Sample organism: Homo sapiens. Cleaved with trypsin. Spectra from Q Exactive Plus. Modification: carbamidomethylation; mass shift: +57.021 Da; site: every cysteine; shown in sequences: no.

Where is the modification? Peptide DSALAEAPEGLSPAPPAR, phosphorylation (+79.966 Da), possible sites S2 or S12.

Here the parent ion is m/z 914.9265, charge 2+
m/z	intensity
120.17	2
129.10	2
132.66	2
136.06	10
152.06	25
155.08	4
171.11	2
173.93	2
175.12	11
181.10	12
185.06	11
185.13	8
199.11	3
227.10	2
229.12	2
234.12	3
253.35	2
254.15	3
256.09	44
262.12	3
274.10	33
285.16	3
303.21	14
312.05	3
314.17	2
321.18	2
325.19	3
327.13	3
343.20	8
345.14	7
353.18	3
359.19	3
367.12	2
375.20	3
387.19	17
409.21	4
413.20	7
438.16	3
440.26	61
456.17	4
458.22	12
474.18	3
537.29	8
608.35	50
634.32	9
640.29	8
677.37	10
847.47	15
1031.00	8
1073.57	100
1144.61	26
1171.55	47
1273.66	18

Agreement with b3 at 274.10, b4 at 387.19 and y11 at 1171.55 is found for S12 but not for S2. The site turns out to be S12: DSALAEAPEGLS(ph)PAPPAR.

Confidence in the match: 0.99
Explained peaks: 1073.57 y11-H3PO4 | 440.26 y4 | 608.35 y6 | 1171.55 y11 | 256.09 b3-H2O | 274.10 b3 | 1144.61 y12-H3PO4 | 1273.66 y13-H3PO4 | 387.19 b4 | 847.47 y9-H3PO4 | 458.22 b5 | 175.12 y1 | 185.06 b2-H2O | 677.37 y7-H3PO4 | 537.29 y11-H3PO4²⁺ | 185.13 int(AL) | 640.29 b7-H2O | 343.20 y3 | 359.19 a4 | 199.11 int(PE-CO) | 314.17 int(LAE) | 227.10 int(PE) | 171.11 int(GL)